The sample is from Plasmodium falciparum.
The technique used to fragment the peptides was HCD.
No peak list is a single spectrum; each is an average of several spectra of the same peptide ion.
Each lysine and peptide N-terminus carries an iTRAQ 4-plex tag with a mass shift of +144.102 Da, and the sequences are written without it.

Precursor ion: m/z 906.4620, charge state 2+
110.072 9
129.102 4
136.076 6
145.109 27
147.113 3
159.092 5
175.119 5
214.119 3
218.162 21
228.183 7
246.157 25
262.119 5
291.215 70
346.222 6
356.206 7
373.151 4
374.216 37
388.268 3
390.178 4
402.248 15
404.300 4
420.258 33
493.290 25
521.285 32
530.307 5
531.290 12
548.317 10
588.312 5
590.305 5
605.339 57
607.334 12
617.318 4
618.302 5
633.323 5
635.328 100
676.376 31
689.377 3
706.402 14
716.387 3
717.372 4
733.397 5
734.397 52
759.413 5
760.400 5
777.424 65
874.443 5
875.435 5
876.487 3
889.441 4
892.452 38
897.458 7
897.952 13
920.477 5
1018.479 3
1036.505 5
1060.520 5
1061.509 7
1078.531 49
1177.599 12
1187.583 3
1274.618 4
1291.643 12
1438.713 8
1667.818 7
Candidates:
1. TQFNVWDTAGQEK - near certain, 99%
Chemical formula: C75[13C]6H122N20[15N]2O25; Intensity explained: 91%; Order not shown by the fragments: none
Fragment annotation: cleaved tag = 145.109 | imm. W = 159.092 | NV internal = 214.119 | a1 = 218.162 | b1 = 246.157 | FN internal = 262.119 | y1 = 291.215 | a2 = 346.222 | b2-H2O = 356.206 | b2 = 374.216 | QFN internal = 390.178 | y2-H2O = 402.248 | y2 = 420.258 | a3 = 493.290 | b3 = 521.285 | y3-H2O = 530.307 | y3-NH3 = 531.290 | y3 = 548.317 | y4-NH3 = 588.312 | y4 = 605.339 | a4 = 607.334 | b4-H2O = 617.318 | b4-NH3 = 618.302 | b4 = 635.328 | y5 = 676.376 | a5 = 706.402 | b5-H2O = 716.387 | b5-NH3 = 717.372 | b5 = 734.397 | y6-H2O = 759.413 | y6-NH3 = 760.400 | y6 = 777.424 | y7-H2O = 874.443 | y7-H2O iso1 = 875.435 | y7 = 892.452 | precursor-H2O^2 = 897.458 | precursor-NH3^2 = 897.952 | b6 = 920.477 | b7-NH3 = 1018.479 | y8-H2O = 1060.520 | y8-NH3 = 1061.509 | y8 = 1078.531 | y9 = 1177.599 | y10-NH3 = 1274.618 | y10 = 1291.643 | y11 = 1438.713